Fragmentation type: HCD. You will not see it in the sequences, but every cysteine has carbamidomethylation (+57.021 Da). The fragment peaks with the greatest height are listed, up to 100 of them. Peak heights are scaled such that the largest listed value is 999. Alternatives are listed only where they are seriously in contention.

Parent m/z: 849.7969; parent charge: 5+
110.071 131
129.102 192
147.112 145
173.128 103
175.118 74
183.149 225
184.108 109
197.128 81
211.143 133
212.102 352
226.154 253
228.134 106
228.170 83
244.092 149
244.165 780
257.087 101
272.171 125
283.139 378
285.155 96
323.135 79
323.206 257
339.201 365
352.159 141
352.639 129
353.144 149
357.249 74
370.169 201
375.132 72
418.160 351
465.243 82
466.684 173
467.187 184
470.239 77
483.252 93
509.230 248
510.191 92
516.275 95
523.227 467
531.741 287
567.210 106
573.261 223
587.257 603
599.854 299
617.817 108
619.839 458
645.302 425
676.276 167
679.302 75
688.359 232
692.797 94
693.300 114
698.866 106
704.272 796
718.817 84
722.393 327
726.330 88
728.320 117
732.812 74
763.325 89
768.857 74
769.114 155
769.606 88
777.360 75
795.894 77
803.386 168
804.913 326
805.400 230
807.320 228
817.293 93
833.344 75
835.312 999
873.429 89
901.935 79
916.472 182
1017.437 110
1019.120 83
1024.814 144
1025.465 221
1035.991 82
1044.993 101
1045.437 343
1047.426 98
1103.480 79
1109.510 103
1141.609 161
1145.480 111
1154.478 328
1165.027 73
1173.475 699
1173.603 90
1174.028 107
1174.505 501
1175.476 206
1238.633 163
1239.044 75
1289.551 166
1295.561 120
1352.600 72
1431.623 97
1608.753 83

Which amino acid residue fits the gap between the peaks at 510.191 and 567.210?
Taking the difference yields 57.019, in agreement with glycine (G), residue mass 57.021.

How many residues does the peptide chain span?
It contains 40 residues.

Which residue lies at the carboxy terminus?
K, that is, lysine.

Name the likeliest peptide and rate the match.
1. [Acetyl]-SENHGHMPLQPNASLNEEEGTQGHPDGTPPKLDTANGTPK (prob. 99%)

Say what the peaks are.
imm(H) = 110.071, y1-H2O = 129.102, y1 = 147.112, y2-H2O = 226.154, y2 = 244.165, internal PNA = 283.139, y6-H2O^2+ = 285.155, internal PPK = 323.206, internal PLQ = 339.201, b6^2+ = 352.639, internal PNAS = 370.169, b7^2+ = 418.160, b8^2+ = 466.684, b8^2+ M+1 = 467.187, internal MPLQ = 470.239, internal PNASL = 483.252, b4 = 510.191, y5 = 516.275, b9^2+ = 523.227, b5 = 567.210, b10^2+ = 587.257, y12^2+ = 619.839, a6 = 676.276, y7 = 688.359, b12^2+ = 692.797, b12^2+ M+1 = 693.300, y14^2+ = 698.866, b6 = 704.272, b13^2+ = 728.320, b14-NH3^2+ = 763.325, y8 = 803.386, y16^2+ = 804.913, a7 = 807.320, b7-H2O = 817.293, b7 = 835.312, y17^2+ = 873.429, y9 = 916.472, y30^3+ = 1024.814, b9 = 1045.437, y11 = 1141.609

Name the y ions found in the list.
y1, y2, y5, y7, y8, y9, y11, y12, y14, y16, y17 and y30.